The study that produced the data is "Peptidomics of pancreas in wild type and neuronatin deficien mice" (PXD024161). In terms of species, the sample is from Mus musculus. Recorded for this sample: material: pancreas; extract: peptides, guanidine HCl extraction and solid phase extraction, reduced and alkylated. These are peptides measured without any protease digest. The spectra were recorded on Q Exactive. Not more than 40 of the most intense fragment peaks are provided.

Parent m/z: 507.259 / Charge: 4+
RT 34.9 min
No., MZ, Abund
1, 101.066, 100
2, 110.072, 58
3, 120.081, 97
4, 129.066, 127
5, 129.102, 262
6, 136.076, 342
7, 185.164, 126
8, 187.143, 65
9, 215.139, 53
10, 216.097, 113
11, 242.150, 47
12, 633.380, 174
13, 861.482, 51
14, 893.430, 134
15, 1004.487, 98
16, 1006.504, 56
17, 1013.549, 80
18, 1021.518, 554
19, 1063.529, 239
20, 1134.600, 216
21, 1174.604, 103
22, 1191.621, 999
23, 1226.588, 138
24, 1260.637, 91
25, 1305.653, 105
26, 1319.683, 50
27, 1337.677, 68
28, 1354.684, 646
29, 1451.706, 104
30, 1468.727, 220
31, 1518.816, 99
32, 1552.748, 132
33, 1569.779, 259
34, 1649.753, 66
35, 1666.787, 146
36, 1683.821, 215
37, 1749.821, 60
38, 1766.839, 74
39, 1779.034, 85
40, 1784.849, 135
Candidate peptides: {"GAITNTNYGIC[Carbamidomethyl]LDSRRSK": "99%"}
Mods: carbamidomethylation on C11
Calculated monoisotopic mass: 2025.0062 Da
Intensity explained: 77%
Protein: Colipase (Clps, Q9CQC2)
Location: 95-112
Taxon: Mus musculus
Measured neutral mass: 2025.007 Da
Order taken from the database: G1-A2, L12-D13, S14-K18
Peaks accounted for: b2 129.07 | y1-H2O 129.10 | immonium Y 136.08 | IT-CO internal 187.14 | IT internal 215.14 | TN internal 216.10 | b3 242.15 | y5 633.38 | y7 861.48 | y8-NH3 1004.49 | y8 1021.52 | y9 1134.60 | y10-NH3 1174.60 | y10 1191.62 | y11-NH3 1337.68 | y11 1354.68 | y12-NH3 1451.71 | y12 1468.73 | y13-NH3 1552.75 | y13 1569.78 | y14-NH3 1666.79 | y14 1683.82 | y15-H2O 1766.84 | y15 1784.85